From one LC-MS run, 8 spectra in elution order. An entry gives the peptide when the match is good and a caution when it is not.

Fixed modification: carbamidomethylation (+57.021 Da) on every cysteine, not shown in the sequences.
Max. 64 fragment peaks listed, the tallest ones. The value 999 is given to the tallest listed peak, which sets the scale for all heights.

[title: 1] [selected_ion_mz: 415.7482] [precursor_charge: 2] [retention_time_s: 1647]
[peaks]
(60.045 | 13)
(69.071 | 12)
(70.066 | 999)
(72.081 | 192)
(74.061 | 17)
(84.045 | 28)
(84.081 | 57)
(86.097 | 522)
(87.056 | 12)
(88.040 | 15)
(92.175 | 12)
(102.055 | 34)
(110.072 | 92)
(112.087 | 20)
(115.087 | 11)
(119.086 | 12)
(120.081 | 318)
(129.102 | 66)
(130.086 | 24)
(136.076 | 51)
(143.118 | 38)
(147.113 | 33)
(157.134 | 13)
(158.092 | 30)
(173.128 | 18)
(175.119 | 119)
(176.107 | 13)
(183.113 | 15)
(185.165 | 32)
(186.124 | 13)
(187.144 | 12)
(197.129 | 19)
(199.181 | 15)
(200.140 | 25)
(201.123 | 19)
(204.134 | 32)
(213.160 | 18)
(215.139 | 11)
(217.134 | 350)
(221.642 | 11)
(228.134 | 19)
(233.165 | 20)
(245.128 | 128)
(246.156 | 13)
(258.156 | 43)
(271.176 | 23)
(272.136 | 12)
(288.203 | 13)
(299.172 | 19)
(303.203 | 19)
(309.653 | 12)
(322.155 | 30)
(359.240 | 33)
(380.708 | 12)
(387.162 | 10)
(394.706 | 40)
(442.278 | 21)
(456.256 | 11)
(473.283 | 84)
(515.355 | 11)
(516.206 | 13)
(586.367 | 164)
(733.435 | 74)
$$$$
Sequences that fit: not identified

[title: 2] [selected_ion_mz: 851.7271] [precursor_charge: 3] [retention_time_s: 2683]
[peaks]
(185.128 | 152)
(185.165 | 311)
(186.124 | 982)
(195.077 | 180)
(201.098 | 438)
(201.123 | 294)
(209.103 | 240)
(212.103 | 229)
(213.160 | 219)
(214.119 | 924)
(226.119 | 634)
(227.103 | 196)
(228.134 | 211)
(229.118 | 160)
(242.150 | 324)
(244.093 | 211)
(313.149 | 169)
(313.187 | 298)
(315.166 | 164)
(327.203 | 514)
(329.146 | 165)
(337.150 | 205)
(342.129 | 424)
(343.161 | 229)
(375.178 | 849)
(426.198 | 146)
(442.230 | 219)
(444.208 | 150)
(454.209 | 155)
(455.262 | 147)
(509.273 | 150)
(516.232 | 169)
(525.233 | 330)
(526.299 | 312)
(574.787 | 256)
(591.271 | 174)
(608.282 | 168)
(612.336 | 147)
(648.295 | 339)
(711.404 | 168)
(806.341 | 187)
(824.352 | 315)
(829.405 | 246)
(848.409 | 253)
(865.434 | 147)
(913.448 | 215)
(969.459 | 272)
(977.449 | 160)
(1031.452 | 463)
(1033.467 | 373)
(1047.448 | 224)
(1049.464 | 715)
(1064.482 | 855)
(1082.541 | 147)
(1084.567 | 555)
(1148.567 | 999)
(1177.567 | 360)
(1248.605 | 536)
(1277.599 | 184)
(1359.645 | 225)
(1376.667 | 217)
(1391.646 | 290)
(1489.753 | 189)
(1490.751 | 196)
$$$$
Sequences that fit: unidentified

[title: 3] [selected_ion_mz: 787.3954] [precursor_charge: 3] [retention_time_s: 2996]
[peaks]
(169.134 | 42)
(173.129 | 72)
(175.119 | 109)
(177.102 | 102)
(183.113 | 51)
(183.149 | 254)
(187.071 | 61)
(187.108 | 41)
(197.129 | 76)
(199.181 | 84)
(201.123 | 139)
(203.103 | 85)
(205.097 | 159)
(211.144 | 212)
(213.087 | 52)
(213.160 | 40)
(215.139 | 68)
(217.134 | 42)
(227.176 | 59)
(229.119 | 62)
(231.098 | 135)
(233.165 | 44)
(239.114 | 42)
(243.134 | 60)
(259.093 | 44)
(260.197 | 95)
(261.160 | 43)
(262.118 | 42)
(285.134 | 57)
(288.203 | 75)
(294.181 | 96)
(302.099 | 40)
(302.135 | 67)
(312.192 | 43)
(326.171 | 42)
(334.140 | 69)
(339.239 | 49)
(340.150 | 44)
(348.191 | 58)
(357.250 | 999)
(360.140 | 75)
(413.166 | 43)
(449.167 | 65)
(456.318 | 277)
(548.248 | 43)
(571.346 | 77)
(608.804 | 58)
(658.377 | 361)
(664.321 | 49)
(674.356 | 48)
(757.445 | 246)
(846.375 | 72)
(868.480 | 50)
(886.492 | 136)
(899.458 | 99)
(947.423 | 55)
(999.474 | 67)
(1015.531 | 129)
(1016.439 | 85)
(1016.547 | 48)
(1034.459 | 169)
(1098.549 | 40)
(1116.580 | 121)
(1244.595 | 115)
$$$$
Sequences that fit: none found

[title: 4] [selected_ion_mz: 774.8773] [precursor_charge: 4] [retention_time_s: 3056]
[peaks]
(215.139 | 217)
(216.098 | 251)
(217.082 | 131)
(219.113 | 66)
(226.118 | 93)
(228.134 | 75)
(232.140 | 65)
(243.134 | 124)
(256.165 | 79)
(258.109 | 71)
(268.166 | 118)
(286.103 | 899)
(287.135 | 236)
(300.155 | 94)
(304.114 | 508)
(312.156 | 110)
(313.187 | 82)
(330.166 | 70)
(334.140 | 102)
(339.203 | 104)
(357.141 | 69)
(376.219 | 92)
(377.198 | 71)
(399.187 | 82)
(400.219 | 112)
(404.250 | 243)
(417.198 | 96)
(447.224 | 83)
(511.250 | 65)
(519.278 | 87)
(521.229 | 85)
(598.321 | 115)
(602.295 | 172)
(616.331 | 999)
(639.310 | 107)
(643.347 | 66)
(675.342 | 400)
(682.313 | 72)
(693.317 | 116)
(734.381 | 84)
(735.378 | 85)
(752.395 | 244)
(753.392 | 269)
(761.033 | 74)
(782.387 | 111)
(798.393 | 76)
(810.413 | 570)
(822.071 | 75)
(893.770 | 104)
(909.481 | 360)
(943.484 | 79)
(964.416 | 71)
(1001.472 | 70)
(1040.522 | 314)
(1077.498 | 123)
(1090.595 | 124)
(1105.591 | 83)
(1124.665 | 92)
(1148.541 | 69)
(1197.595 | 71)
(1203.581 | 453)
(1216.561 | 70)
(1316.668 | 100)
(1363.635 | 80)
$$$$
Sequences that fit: no peptide assigned

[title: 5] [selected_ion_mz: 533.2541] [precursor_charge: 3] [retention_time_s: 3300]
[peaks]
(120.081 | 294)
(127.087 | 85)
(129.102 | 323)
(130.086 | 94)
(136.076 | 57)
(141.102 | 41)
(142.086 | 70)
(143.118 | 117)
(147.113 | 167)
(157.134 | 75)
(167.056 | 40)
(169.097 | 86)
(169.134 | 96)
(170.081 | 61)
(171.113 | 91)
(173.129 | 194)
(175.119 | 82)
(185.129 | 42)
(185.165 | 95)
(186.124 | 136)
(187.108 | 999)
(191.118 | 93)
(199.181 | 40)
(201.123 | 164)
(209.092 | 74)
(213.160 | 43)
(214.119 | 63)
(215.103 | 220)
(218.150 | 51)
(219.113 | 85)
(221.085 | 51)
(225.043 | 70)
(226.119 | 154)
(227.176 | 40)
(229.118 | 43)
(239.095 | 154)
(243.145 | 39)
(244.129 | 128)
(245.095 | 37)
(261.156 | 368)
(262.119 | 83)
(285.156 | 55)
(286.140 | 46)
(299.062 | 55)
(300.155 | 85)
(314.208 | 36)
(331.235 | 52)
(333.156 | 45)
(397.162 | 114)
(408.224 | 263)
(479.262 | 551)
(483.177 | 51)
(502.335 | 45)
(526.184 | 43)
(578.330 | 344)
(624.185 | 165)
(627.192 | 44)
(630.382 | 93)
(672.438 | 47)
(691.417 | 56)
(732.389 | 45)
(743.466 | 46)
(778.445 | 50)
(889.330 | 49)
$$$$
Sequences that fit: unknown

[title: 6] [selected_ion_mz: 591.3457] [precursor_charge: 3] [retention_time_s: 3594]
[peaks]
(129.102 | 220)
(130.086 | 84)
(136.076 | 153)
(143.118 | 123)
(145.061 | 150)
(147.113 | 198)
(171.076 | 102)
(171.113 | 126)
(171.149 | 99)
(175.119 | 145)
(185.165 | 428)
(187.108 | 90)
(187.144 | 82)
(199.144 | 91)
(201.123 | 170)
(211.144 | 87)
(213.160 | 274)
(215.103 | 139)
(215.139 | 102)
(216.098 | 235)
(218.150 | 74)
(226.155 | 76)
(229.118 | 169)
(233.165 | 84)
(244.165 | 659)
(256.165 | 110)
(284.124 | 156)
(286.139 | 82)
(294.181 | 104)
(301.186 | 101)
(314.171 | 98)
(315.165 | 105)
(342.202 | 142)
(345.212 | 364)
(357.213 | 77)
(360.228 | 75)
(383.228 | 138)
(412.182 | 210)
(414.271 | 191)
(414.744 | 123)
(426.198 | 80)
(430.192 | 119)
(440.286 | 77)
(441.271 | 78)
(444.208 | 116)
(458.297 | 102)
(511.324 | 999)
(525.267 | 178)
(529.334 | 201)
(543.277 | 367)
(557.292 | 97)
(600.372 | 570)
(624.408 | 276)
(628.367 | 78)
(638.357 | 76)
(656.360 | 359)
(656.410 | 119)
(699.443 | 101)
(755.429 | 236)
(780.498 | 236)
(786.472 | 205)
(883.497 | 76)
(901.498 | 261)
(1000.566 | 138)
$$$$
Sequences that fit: unidentified

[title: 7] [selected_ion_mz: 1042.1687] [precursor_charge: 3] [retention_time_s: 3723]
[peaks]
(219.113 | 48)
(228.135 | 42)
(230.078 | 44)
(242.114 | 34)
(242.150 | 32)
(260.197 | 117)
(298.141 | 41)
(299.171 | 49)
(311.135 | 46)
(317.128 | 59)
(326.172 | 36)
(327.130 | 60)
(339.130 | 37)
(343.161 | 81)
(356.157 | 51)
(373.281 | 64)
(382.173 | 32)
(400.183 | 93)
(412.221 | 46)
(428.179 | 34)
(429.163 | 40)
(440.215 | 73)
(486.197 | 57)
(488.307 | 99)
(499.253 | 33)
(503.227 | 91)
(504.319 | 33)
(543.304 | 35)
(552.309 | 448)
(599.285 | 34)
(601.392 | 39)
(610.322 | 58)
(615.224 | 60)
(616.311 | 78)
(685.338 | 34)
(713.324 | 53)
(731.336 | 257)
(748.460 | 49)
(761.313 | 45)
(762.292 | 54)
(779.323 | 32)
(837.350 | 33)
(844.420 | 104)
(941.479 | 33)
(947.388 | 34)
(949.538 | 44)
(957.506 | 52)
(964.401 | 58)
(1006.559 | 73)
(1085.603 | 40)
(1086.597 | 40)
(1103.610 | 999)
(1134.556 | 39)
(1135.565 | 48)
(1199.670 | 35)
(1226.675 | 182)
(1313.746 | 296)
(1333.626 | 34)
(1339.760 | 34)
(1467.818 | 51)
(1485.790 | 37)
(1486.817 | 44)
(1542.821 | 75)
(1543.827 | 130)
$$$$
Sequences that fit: no peptide assigned
Seems to contain ions of: QTTDEGFGQSTCVGIGGDPIPGSNFIDILK/3 at m/z 1041.84, with y2 at 260.197, y3 at 373.281, y4 at 488.307, y5 at 601.392, y6 at 748.460, b7 at 779.323, y8 at 949.538, b9 at 964.401, y9 at 1006.559, y10 at 1103.610, y12 at 1313.746, y14 at 1485.790, y15 at 1542.821

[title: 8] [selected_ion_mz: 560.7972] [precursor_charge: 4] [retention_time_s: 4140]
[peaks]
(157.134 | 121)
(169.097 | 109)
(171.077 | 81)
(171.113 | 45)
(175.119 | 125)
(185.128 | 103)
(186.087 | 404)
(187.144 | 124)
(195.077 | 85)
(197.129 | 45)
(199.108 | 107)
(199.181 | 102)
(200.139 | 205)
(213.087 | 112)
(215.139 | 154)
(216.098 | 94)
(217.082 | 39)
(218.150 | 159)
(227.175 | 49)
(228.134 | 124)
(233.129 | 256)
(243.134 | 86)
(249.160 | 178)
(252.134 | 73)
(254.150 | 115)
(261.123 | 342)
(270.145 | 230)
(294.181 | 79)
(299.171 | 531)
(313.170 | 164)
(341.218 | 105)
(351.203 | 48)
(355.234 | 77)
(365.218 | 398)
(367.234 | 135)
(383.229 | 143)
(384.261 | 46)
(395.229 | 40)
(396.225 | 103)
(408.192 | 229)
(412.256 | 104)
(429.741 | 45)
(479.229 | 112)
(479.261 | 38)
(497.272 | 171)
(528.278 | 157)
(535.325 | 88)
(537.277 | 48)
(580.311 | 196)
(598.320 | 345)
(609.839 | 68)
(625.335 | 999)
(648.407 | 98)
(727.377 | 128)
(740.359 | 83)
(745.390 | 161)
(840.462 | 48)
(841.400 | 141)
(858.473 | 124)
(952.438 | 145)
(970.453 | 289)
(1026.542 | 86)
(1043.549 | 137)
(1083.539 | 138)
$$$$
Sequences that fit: unidentified

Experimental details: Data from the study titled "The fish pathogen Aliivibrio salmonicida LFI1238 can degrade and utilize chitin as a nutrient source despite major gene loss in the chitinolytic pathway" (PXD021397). The sample was taken from Aliivibrio salmonicida LFI1238. Sample details: strain: LFI1238; medium: minimal medium with 1% beta-chitin as sole carbon source; time: mid-exponential phase. enzyme=trypsin. MS2 spectra: HCD, acquired on Q Exactive.